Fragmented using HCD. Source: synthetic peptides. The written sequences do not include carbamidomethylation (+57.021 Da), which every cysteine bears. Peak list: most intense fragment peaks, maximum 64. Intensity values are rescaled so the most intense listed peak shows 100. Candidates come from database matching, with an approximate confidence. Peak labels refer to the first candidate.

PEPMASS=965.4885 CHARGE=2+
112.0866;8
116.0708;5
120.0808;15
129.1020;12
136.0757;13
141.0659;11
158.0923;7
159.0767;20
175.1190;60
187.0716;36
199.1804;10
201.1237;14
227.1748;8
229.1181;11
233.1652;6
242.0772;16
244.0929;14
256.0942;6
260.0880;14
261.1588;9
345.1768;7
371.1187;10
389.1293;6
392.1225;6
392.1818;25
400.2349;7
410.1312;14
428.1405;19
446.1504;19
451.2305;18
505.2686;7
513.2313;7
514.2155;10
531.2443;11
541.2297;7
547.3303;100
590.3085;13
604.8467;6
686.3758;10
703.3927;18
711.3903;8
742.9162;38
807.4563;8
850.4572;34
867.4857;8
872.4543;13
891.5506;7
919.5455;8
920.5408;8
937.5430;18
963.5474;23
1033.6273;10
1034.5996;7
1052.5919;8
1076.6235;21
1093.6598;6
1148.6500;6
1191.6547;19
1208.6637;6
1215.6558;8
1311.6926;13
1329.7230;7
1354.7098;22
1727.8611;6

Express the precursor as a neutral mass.
First m/z − 1.00728, then × 2: 1928.962 Da.

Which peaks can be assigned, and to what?
175.1190: y1
451.2305: y3
867.4857: y6
1093.6598: y8
547.3303: y8++
604.8467: y9++
686.3758: y10++
742.9162: y11++
872.4543: y14++
187.0716: b2
244.0929: b3
446.1504: b5
158.0923: y1-NH3
590.3085: y4-NH3
703.3927: y5-NH3
850.4572: y6-NH3
963.5474: y7-NH3
1076.6235: y8-NH3
1191.6547: y9-NH3
1354.7098: y10-NH3
428.1405: b5-H2O
541.2297: b6-H2O
159.0767: a2
199.1804: int. LL-CO
201.1237: int. DI-CO
227.1748: int. LL
229.1181: int. DI
233.1652: int. LF-CO
242.0772: int. GSD-H2O
260.0880: int. GSD
261.1588: int. LF
389.1293: int. EGSD
392.1818: int. DIY
505.2686: int. IYDL
112.0866: R-NH3 immonium
120.0808: F immonium
136.0757: Y immonium

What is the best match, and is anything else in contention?
1. GEGSDIYDLLFLRFER (confidence 99%)